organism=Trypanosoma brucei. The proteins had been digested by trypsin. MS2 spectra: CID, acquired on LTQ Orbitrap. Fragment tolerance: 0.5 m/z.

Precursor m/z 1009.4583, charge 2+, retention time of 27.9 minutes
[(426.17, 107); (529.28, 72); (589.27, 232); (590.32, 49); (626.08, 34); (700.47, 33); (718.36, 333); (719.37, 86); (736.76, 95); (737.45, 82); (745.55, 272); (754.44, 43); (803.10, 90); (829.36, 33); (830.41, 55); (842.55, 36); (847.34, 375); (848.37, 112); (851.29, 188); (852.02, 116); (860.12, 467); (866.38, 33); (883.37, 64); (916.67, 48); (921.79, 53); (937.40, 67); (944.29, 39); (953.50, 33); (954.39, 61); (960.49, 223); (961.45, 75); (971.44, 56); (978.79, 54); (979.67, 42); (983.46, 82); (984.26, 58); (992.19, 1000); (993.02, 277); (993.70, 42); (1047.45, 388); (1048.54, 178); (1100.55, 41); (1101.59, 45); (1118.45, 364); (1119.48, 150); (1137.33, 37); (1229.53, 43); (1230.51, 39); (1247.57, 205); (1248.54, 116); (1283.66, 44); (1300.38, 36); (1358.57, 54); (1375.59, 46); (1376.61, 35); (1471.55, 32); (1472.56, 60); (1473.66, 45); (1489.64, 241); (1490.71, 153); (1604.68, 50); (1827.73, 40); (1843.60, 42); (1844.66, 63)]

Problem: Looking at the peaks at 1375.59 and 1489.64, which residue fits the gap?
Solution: Between the peaks lies a gap of 114.05, matching asparagine (N), for which the residue mass is 114.04.

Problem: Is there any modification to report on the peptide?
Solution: Modifications to report: none.

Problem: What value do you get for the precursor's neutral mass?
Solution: A neutral mass of 2016.902 Da follows from (m/z − 1.00728) × 2.

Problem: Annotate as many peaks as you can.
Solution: y3 +NHR 426.17, y4 +Y 589.27, y5 +E 718.36, y6 +E 847.34, y7 +L 960.49, y8 +S 1047.45, y9 +A 1118.45, y10 +E 1247.57, y11 +Q 1375.59, y12 +N 1489.64, y12^2 745.55, y13 +D 1604.68, y13^2 803.10, y14^2 +N 860.12, b4 529.28, b8 971.44, y6-18 829.36, y6-17 830.41, y9-18 1100.55, y9-17 1101.59, y10-18 1229.53, y11-17 1358.57, y12-18 1471.55, y12-17 1472.56, b6-17 754.44, b7-17 883.37, b8-18 953.50, b8-17 954.39, b11-17 1283.66, y12-18^2 or y12-17^2 736.76, y14-18^2 or y14-17^2 851.29, y4 13C 590.32, y5 13C 719.37, y6 13C 848.37, y7 13C 961.45, y8 13C 1048.54, y9 13C 1119.48, y10 13C 1248.54, y11 13C 1376.61, y12-17 13C 1473.66, y12 13C 1490.71

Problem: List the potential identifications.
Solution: WLNDNQEASLEEYNHR
Reliability: 99%

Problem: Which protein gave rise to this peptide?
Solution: Heat shock 70 kDa protein 4 (P11145), residues 583 to 598.

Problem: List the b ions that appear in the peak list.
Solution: b4 and b8.

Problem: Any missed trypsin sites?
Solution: Zero.

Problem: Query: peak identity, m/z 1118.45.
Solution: The identity of the m/z 1118.45 peak is y9: the last 9 residues (ASLEEYNHR), charge 1+.